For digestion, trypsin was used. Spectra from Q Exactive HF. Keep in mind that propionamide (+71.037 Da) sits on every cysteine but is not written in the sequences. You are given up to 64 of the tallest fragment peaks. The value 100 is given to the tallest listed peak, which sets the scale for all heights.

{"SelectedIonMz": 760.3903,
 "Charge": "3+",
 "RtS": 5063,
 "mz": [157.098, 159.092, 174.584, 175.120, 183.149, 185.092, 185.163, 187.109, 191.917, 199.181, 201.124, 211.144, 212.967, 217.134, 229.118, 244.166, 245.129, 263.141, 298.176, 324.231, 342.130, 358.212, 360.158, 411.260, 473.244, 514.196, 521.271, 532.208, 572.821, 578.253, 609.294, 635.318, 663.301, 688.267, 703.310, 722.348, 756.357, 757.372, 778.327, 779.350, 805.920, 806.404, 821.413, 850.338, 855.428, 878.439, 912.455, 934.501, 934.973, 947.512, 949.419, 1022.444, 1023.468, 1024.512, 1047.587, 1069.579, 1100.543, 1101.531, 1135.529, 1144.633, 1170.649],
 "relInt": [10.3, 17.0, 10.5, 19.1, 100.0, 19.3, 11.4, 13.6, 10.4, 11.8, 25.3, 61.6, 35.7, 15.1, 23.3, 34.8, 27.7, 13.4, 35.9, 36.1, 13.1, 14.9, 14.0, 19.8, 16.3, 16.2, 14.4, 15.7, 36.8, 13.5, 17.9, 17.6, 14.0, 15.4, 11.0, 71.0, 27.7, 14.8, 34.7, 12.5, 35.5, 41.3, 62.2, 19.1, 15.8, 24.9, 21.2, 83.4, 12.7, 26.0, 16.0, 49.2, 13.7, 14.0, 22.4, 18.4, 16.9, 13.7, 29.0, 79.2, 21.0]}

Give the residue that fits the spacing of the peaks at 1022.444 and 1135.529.
Gap 113.085: leucine or isoleucine (L/I), residue mass 113.084.

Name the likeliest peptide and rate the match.
EGFDTLDPFIPILVSNYNPK
Conf.: 99%
Close rivals: none in contention

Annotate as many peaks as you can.
244.166  y2
324.231  internal-IPI
358.212  y3
360.158  internal-DPF
473.244  internal-LDPF
521.271  y4
532.208  b5-18
572.821  y10^2+
635.318  y5
663.301  b6
722.348  y6
778.327  b7
821.413  y7
934.501  y8
1022.444  b9
1047.587  y9
1135.529  b10
1144.633  y10

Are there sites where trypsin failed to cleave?
No missed sites.

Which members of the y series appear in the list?
y2, y3, y4, y5, y6, y7, y8, y9 and y10.